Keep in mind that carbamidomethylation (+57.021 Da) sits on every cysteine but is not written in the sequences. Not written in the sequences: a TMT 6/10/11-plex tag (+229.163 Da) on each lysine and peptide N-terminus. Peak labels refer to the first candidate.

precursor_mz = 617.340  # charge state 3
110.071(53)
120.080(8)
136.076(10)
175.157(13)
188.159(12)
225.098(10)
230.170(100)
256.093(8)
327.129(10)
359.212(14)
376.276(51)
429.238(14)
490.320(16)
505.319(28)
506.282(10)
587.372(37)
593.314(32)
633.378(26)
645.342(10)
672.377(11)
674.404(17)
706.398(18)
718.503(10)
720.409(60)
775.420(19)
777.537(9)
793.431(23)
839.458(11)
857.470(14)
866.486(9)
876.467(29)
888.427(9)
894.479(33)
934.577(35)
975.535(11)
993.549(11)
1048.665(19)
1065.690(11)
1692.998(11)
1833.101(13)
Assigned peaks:
Imm-H: 110.071
Imm-F: 120.080
HS internal: 225.098
whole tag: 230.170
b1: 359.212
y1: 376.276
y5^2: 429.238
y2: 505.319
b2: 506.282
b3: 593.314
y3: 633.378
b4: 706.398
y4: 720.409
b5-18: 775.420
b5: 793.431
y5-18: 839.458
y5: 857.470
a6: 866.486
b6-18: 876.467
b6: 894.479
b7-18: 975.535
b7: 993.549
Call: EFSLSTVHSQEK (0.99)
Modifications: only the fixed ones
Elemental formula: C76[13C]8H134N18[15N]2O26
Share of listed intensity explained: 69%
Bonds covered: 11 of 11
Taxon: Mus musculus
Measured neutral mass: 1848.998 Da
Order not shown by the fragments: none

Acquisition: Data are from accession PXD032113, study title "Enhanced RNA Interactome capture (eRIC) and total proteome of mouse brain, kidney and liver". Sample organism: Mus musculus. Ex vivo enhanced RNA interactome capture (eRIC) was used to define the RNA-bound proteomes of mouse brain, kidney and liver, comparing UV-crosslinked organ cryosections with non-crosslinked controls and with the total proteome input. The sample: strain: C57BL/6J; genotype: wild type. Digestion was done with trypsin. Analysis was carried out on Orbitrap Fusion Lumos.